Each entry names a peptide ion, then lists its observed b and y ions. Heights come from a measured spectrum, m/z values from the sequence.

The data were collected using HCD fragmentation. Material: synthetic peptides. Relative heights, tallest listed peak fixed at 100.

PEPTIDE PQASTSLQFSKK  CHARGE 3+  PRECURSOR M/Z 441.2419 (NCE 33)
147.113, 37 y1; 226.119, 57 b2; 255.158, 4 y4²⁺; 275.208, 28 y2; 297.156, 42 b3;
319.187, 4 y5²⁺; 362.240, 41 y3; 375.729, 5 y6²⁺; 384.188, 32 b4; 419.245, 7 y7²⁺;
469.769, 8 y8²⁺; 485.235, 13 b5; 509.308, 100 y4; 513.285, 9 y9²⁺; 548.803, 8 y10²⁺;
572.267, 46 b6; 637.367, 60 y5; 685.352, 3 b7; 750.451, 18 y6; 837.483, 18 y7;
938.531, 5 y8; 1025.563, 7 y9

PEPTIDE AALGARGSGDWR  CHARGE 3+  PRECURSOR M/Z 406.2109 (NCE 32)
143.081, 11 b2; 175.119, 9 y1; 256.166, 1 b3; 313.187, 1 b4; 361.198, 100 y2;
417.204, 1 y7²⁺; 452.723, 2 y8²⁺; 476.225, 1 y3; 481.234, 29 y9²⁺; 533.247, 1 y4;
537.776, 23 y10²⁺; 573.294, 7 y11²⁺; 620.279, 1 y5; 677.300, 5 y6

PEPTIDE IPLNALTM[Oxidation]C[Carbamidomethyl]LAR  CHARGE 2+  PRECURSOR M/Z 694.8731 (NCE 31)
175.119, 8 y1; 211.144, 46 b2; 246.156, 4 y2; 324.228, 8 b3; 438.271, 8 b4;
509.308, 16 b5; 519.271, 6 y4; 533.263, 3 y9²⁺; 589.805, 5 y10²⁺; 622.392, 1 b6;
638.331, 100 y11²⁺; 666.306, 8 y5; 767.354, 39 y6; 880.438, 35 y7; 951.475, 30 y8;
1065.518, 59 y9; 1178.602, 29 y10; 1275.655, 7 y11

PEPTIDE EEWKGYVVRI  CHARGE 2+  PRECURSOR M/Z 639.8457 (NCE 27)
132.102, 6 y1; 259.092, 17 b2; 288.203, 6 y2; 387.271, 7 y3; 417.763, 12 y7²⁺;
445.172, 6 b3; 510.803, 49 y8²⁺; 574.298, 25 b9²⁺; 575.324, 14 y9²⁺; 649.403, 12 y5;
706.425, 100 y6; 834.520, 31 y7; 1020.599, 13 y8

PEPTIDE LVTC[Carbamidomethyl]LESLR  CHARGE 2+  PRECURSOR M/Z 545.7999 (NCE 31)
175.119, 4 y1; 213.160, 19 b2; 288.203, 1 y2; 314.207, 3 b3; 375.235, 9 y3;
389.200, 5 y6²⁺; 439.724, 9 y7²⁺; 489.258, 1 y8²⁺; 504.278, 16 y4; 617.362, 28 y5;
777.392, 24 y6; 878.440, 100 y7; 977.508, 8 y8

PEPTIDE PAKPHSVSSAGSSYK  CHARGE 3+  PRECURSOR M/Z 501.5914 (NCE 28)
147.113, 29 y1; 169.097, 20 b2; 266.156, 33 b5²⁺; 309.672, 32 b6²⁺; 310.176, 24 y2;
359.206, 72 b7²⁺; 402.722, 24 b8²⁺; 481.756, 17 b10²⁺; 531.304, 10 b5; 541.262, 31 y5;
555.265, 21 y11²⁺; 597.299, 13 b13²⁺; 603.791, 45 y12²⁺; 612.299, 20 y6; 667.839, 31 y13²⁺;
699.331, 35 y7; 703.357, 84 y14²⁺; 786.363, 100 y8; 885.431, 19 y9; 972.463, 23 y10

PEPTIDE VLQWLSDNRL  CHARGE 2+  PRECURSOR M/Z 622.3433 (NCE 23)
213.160, 25 b2; 288.203, 2 y2; 341.218, 54 b3; 359.198, 4 y6²⁺; 402.246, 12 y3;
452.238, 2 y7²⁺; 516.267, 57 y8²⁺; 517.273, 15 y4; 527.298, 19 b4; 556.796, 10 b9²⁺;
572.809, 12 y9²⁺; 604.305, 86 y5; 640.382, 22 b5; 717.389, 63 y6; 727.414, 4 b6;
842.441, 2 b7; 903.468, 100 y7; 1031.527, 39 y8; 1144.611, 3 y9

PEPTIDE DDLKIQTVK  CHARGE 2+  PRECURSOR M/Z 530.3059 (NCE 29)
147.113, 32 y1; 231.061, 14 b2; 246.181, 8 y2; 344.145, 7 b3; 347.229, 10 y3;
358.737, 11 y6²⁺; 407.719, 3 b7²⁺; 415.279, 100 y7²⁺; 472.240, 4 b4; 472.792, 26 y8²⁺;
475.287, 14 y4; 585.324, 8 b5; 588.372, 51 y5; 713.383, 5 b6; 716.466, 27 y6;
814.430, 7 b7; 829.551, 6 y7; 913.499, 4 b8

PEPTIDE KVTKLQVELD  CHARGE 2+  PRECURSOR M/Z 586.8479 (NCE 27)
134.045, 18 y1; 228.171, 16 b2; 247.129, 76 y2; 329.218, 13 b3; 349.732, 3 b6²⁺;
376.171, 14 y3; 399.266, 10 b7²⁺; 457.313, 11 b4; 463.787, 71 b8²⁺; 475.240, 8 y4;
520.329, 100 b9²⁺; 570.397, 14 b5; 603.298, 7 y5; 698.456, 18 b6; 716.383, 4 y6;
797.524, 32 b7; 844.477, 7 y7; 926.567, 55 b8; 945.525, 48 y8; 1039.651, 3 b9;
1044.594, 23 y9

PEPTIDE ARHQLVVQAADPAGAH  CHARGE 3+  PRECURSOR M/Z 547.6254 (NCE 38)
156.077, 100 y1; 227.114, 18 y2; 247.135, 16 b4²⁺; 284.130, 9 y6²⁺; 284.135, 9 y3;
303.677, 24 b5²⁺; 353.211, 11 b6²⁺; 355.167, 5 y8²⁺; 355.172, 5 y4; 365.204, 7 b3;
402.746, 4 b7²⁺; 452.225, 34 y5; 466.775, 2 b8²⁺; 493.263, 17 b4; 502.293, 2 b9²⁺;
567.252, 3 y6; 606.347, 16 b5; 638.289, 3 y7; 705.415, 11 b6; 709.326, 5 y8;
804.484, 7 b7